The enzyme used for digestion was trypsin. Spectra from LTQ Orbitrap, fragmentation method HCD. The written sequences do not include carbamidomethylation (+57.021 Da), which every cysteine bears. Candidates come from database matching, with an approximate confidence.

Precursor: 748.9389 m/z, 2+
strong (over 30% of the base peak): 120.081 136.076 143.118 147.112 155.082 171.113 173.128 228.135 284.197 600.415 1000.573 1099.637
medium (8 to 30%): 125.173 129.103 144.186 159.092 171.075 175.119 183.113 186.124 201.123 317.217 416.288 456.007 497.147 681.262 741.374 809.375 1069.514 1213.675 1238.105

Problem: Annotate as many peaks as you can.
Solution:
- y1-H2O, 129.10
- a2, 143.12
- y1, 147.11
- b2, 171.11
- internal-LN, 228.14
- b3, 284.20
- y3, 317.22
- y4, 416.29
- y6, 600.42
- y10, 1000.57
- y11, 1099.64
- y12, 1213.68

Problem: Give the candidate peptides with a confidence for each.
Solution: GILNVGDEVAIVGIK
Confidence: 0.99